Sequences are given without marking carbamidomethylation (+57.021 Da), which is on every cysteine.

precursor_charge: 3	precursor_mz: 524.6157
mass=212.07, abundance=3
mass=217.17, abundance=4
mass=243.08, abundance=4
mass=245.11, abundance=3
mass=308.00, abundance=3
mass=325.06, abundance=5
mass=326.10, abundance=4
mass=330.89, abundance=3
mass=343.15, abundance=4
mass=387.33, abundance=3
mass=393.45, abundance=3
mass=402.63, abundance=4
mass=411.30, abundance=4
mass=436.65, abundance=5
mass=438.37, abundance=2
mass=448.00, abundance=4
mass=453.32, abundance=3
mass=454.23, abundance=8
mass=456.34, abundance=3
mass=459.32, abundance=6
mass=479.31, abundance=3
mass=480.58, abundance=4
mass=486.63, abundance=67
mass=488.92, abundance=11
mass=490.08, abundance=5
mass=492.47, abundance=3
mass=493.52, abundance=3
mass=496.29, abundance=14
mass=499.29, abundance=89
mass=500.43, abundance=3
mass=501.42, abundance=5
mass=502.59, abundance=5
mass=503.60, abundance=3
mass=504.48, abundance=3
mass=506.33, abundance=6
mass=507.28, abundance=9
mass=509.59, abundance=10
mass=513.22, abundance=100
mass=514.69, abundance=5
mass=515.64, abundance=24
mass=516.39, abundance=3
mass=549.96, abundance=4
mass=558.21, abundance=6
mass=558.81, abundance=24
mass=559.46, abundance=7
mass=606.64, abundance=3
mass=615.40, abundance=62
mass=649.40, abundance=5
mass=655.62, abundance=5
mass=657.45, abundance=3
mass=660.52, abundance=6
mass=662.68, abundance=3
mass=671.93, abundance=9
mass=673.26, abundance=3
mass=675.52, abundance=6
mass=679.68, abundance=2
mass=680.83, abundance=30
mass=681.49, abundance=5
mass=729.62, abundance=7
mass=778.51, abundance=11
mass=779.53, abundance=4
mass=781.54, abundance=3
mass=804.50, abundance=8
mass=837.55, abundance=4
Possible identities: {"NPMIDEVINQK[+8.0142]PR[+10.0083]": "near certain"}
Formula: C54[13C]12H112N14[15N]6O21S; Calculated mass: 1570.8256 Da; Precursor error: -0.2 ppm; Intensity explained: 31%; Bonds covered: 5 of 12; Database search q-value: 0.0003; Protein match: Ribosome biogenesis GTPase A (NWMN_1153, A0A0H3KCE7)
Ion assignments:
* 212.07 = b2
* 343.15 = b3
* 456.34 = b4
* 486.63 = y12(3+)
* 558.81 = y9(2+)
* 615.40 = y10(2+)
* 660.52 = y5
* 671.93 = y11-H2O(2+)
* 680.83 = y11(2+)

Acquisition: The sample was obtained from Staphylococcus aureus subsp. aureus str. Newman. Protein digestion was performed with trypsin. Acquired with CID fragmentation. The fragment scans are low resolution (about ±0.5 m/z).